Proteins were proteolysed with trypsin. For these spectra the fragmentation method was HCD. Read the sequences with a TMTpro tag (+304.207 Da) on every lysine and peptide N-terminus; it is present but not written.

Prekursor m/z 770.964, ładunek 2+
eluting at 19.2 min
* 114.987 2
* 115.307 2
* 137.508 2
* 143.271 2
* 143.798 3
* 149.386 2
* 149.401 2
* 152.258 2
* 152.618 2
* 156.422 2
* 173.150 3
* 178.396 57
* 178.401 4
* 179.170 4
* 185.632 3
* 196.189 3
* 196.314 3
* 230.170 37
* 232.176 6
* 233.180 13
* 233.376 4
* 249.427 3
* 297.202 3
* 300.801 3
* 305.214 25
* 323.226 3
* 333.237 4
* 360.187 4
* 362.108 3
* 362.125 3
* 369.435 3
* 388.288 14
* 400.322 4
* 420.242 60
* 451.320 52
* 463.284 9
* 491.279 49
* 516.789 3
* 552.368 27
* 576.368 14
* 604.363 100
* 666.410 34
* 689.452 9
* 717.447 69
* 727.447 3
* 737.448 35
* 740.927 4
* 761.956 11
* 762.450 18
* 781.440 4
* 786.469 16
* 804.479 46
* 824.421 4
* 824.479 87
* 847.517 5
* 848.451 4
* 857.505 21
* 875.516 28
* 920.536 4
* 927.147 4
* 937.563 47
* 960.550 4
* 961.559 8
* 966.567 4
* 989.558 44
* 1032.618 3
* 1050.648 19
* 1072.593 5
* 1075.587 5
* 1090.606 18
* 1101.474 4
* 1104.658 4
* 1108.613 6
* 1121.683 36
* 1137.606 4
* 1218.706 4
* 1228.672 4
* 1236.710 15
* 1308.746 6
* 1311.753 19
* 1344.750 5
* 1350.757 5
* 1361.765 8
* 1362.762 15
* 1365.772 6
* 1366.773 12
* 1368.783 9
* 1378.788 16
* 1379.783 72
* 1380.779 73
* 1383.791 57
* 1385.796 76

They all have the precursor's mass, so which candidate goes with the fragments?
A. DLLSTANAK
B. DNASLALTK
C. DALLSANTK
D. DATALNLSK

Answer: C (DALLSANTK). Counting the matched b and y ions gives 4 for A, 6 for B, 16 for C and 6 for D.

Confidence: 0.99
Ion assignments: 305.214: intact tag, 420.242: b1, 451.320: y1, 463.284: a2, 491.279: b2, 552.368: y2, 576.368: a3, 604.363: b3, 666.410: y3, 689.452: a4, 717.447: b4, 737.448: y4, 761.956: parent-H2O 2+, 762.450: parent-NH3 2+, 786.469: b5-H2O, 804.479: b5, 824.479: y5, 847.517: a6, 857.505: b6-H2O, 875.516: b6, 920.536: y6-NH3, 937.563: y6, 961.559: a7, 989.558: b7, 1050.648: y7, 1072.593: b8-H2O, 1090.606: b8, 1104.658: y8-NH3, 1121.683: y8